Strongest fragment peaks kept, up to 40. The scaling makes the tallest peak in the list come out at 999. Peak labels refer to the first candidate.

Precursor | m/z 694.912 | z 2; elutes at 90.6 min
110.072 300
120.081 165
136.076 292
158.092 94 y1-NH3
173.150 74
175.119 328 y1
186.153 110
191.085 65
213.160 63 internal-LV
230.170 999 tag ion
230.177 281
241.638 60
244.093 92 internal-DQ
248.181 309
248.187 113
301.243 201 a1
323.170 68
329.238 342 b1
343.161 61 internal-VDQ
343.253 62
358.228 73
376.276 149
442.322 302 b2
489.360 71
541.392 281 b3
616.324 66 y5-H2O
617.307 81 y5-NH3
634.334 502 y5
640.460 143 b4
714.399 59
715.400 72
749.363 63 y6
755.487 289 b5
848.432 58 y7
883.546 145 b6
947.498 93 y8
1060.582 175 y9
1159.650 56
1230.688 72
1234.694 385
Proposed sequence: (tmt)-VLVVDQLSMR, probability 99%
PTMs: a TMT 6/10/11-plex tag on the N-terminus | Intensity explained: 61% | From protein: Syntaxin-binding protein 1 (STXBP1, P61764) | Organism: Homo sapiens | Neutral mass: 1387.809 Da

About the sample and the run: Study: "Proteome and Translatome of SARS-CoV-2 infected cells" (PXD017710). In terms of species, the sample is from Homo sapiens. Cleaved with trypsin. The peptide ions were fragmented by HCD; the mass spectrometer was Q Exactive HF.